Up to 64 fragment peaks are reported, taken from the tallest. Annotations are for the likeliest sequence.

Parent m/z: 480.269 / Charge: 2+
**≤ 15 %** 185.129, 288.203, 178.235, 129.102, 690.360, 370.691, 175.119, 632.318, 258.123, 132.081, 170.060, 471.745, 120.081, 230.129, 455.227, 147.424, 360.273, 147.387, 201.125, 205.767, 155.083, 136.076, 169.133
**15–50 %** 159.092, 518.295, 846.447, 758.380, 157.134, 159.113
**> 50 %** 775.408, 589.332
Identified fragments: 175.12 y1, 288.20 y2, 518.30 y4, 589.33 y5, 775.41 y6, 846.45 y7, 185.13 b2, 758.38 y6-NH3, 157.13 a2, 230.13 internal AW-CO, 258.12 internal AW, 159.09 imm W
ID: LAWATELR
Conf.: 0.99
PTMs: none
Chemical formula: C44H70N12O12
Share of listed intensity explained: 79%
Bonds covered: 6 of 7
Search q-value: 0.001

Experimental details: The study's record names Spodoptera frugiperda and Trichoplusia ni. Sample details: strain: High Five; material: cells; extract: tryptic peptides, high pH reversed-phase prefractionated; method: MaxQuant Andromeda peak list, HCD FTMS. Digestion of the proteins employed trypsin. Multiply charged fragments may be listed at their singly charged m/z, since the data were charge-deconvoluted.